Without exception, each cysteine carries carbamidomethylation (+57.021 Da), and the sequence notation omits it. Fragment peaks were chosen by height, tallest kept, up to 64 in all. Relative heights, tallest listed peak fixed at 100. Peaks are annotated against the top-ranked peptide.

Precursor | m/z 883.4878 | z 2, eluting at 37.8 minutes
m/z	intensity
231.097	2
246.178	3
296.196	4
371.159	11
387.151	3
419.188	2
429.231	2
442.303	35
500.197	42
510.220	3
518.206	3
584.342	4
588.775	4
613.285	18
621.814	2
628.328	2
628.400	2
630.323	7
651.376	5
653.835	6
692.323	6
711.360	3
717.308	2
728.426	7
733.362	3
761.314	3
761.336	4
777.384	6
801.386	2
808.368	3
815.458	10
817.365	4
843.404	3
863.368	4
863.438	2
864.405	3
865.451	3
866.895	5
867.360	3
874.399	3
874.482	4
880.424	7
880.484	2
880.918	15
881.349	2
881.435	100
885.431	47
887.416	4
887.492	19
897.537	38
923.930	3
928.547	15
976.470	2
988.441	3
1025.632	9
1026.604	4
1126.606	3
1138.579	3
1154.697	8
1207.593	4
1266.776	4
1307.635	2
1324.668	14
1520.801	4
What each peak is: 246.178 [y2+], 442.303 [y4+], 628.400 [y6+], 897.537 [y9+], 1025.632 [y10+], 1266.776 [y12+], 371.159 [b3+], 500.197 [b4+], 613.285 [b5+], 1138.579 [b10+], 1324.668 [b12+], 711.360 [b13++], 1520.801 [b14+], 1207.593 [b11-H2O+], 1307.635 [b12-NH3+], 653.835 [b12-H2O++], 874.482 [p-H2O++], 296.196 [int VPV], 387.151 [int QEE]
Proposed peptide: [+42.0106]-AQEEIQKPTASVPVVK
Posterior probability: 0.99
Could also be: none
Modified residues: acetylation on the N-terminus; Precursor error: -0.6 ppm; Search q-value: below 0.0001; Residues whose order the peaks leave open: A1-E3, P8-A10, S11-V12, V15-K16

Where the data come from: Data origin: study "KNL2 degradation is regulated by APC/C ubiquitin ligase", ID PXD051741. The sample was taken from Arabidopsis thaliana. Proteins were proteolysed with trypsin. The data come from maXis.